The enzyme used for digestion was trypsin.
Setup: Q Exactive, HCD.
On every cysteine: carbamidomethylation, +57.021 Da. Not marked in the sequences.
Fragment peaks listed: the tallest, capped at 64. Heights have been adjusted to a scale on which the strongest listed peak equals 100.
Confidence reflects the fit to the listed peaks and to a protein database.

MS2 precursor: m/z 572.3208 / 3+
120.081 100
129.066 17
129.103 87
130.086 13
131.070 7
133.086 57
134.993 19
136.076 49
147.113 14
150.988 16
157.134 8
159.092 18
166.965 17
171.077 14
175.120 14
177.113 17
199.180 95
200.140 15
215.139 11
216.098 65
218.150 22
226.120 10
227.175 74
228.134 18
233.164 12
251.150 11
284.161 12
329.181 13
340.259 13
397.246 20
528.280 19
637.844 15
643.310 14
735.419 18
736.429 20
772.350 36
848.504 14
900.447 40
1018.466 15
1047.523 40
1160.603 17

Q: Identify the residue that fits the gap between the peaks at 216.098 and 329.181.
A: The match is leucine or isoleucine (L/I): gap 113.083, residue mass 113.084.

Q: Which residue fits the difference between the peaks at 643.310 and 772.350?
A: The gap is 129.040, which matches glutamate (E), residue mass 129.043.

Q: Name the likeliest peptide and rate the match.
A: TNLLILFKEDYFAK [0.99]

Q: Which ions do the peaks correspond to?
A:
| m/z | ion |
|---|---|
| 120.08 | Imm-F |
| 129.10 | y1-H2O |
| 130.09 | y1-NH3 |
| 136.08 | Imm-Y |
| 147.11 | y1 |
| 199.18 | LL-CO internal |
| 200.14 | y2-H2O |
| 216.10 | b2 |
| 218.15 | y2 |
| 227.18 | LL internal |
| 228.13 | NL internal |
| 329.18 | b3 |
| 340.26 | LLI internal |
| 528.28 | y4 |
| 643.31 | y5 |
| 772.35 | y6 |
| 900.45 | y7 |
| 1047.52 | y8 |
| 1160.60 | y9 |

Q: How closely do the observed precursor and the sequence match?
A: Taking 572.3187 as the calculated m/z, the error equals +3.7 ppm.

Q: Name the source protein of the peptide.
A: Lupus La protein homolog (Ssb, P32067), residues 178 to 191.

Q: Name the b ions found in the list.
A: b2 and b3.